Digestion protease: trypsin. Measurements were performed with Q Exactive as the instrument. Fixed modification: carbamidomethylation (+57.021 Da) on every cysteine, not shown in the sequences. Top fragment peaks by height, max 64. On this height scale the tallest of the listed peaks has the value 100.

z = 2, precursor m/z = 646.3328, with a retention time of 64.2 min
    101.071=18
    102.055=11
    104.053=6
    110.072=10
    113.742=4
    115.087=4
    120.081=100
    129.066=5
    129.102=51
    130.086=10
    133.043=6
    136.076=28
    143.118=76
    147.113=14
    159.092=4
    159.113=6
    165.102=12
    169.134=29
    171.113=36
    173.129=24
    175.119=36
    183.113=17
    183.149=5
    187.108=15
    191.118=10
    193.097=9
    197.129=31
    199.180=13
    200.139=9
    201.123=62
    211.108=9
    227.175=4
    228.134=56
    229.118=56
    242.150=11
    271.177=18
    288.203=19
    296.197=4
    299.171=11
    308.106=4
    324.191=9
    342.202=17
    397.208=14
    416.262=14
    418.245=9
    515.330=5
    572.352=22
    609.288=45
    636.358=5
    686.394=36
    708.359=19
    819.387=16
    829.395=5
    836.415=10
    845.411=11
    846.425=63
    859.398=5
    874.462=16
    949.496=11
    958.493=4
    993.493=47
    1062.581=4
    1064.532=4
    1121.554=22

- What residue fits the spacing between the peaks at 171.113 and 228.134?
  The gap is 57.021, which matches glycine (G), residue mass 57.021.

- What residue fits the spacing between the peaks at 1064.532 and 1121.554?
  Observed 57.022, residue mass 57.021, matched to glycine (G).

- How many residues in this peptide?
  Length: 12 residues.

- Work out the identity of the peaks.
  120.081 [immonium F], 143.118 [a2], 846.425 [y7], 228.134 [b3], 993.493 [y8], 171.113 [b2], 686.394 [y6], 175.119 [y1], 572.352 [y5], 1121.554 [y10], 288.203 [y2], 101.071 [immonium Q], 271.177 [y2-NH3], 416.262 [y3], 242.150 [internal QL], 299.171 [b4], 200.139 [a3], 133.043 [immonium C(cam)], 129.066 [internal GA], 829.395 [y7-NH3], 515.330 [y4], 1064.532 [y9], 308.106 [internal FC]

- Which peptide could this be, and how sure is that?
  GLGAFCNGVQLR
Confidence: 0.99
Next best: none in contention
Probably mixed in: EVIIQVPDSYK/2 at m/z 645.85, with 147.113 [y1], 229.118 [b2], 342.202 [b3], 397.208 [y3], 609.288 [y5], 708.359 [y6], 836.415 [y7], 949.496 [y8], 1062.581 [y9]